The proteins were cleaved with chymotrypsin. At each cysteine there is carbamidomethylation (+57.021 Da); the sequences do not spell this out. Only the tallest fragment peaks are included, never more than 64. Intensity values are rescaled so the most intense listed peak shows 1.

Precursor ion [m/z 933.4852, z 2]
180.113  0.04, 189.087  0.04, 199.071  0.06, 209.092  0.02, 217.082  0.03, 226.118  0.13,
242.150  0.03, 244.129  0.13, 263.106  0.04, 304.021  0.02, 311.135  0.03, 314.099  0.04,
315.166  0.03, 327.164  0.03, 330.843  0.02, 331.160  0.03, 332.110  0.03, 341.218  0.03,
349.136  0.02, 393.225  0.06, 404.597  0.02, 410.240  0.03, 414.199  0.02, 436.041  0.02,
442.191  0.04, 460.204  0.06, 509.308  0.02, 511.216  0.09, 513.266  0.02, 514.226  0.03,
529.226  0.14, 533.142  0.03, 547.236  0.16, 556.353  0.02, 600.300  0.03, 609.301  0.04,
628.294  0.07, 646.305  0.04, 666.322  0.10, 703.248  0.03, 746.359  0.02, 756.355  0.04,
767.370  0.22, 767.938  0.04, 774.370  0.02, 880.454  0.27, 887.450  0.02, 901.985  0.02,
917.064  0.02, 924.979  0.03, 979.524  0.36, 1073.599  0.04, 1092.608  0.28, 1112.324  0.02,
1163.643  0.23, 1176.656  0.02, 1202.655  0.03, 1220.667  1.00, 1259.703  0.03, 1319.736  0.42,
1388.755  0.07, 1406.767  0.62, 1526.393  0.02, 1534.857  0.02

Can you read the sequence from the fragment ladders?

From precursor m/z 933.4852 and charge 2+, the neutral mass comes to 1864.956 Da.

Beginning at water plus a proton (19.018), read the y ions from the C-terminus:
y(n) 393.225: +374.207 = a gap that this step does not resolve
y(n) 609.301: +216.076 = a mass that would fit D + T, or E + S
y(n) 666.322: +57.021 = G
y(n) 767.370: +101.048 = T
y(n) 880.454: +113.084 = L/I
y(n) 979.524: +99.070 = V
y(n) 1092.608: +113.084 = L/I
y(n) 1163.643: +71.035 = A
y(n) 1220.667: +57.024 = G
y(n) 1319.736: +99.069 = V
y(n) 1406.767: +87.031 = S
y(n) 1534.857: +128.090 = K
MH+ exceeds the last y ion by 331.11, corresponding to a gap that this step does not resolve

Starting from a proton (1.007), the b series reads from the N-terminus:
b2 217.082: +216.075 = a mass that would fit D + T, or E + S
b3 332.110: +115.028 = D
b4 460.204: +128.094 = K
b5 547.236: +87.032 = S
b6 646.305: +99.069 = V
b(n) 774.370: +128.065 = a mass that would fit Q, or A + G
b(n) 887.450: +113.080 = L/I

Putting the steps together: [216.075 Da]DKSVGALVLTG[216.076 Da][374.207 Da]. This is not a full sequence. Leu and Ile weigh the same, so both are written L.

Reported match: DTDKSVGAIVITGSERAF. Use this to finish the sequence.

- DT: calculated 216.075, observed 216.075
- SE: calculated 216.075, observed 216.076
- RAF: calculated 374.207, observed 374.207
The peptide's calculated mass is 1864.953 Da.

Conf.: confident, 99%
Assignments: 189.087 -> a(2), 199.071 -> b(2)-H2O, 217.082 -> b(2), 242.150 -> internal GAI, 244.129 -> internal DK, 314.099 -> b(3)-H2O, 315.166 -> internal SVGA, 331.160 -> internal DKS, 332.110 -> b(3), 341.218 -> internal VGAI, 393.225 -> y(3), 442.191 -> b(4)-H2O, 460.204 -> b(4), 529.226 -> b(5)-H2O, 547.236 -> b(5), 609.301 -> y(5), 628.294 -> b(6)-H2O, 646.305 -> b(6), 666.322 -> y(6), 756.355 -> b(8)-H2O, 767.370 -> y(7), 767.938 -> y(15) 2+, 774.370 -> b(8), 880.454 -> y(8), 887.450 -> b(9), 924.979 -> prec-NH3 2+, 979.524 -> y(9), 1092.608 -> y(10), 1163.643 -> y(11), 1202.655 -> y(12)-H2O, 1220.667 -> y(12), 1319.736 -> y(13), 1388.755 -> y(14)-H2O, 1406.767 -> y(14), 1534.857 -> y(15)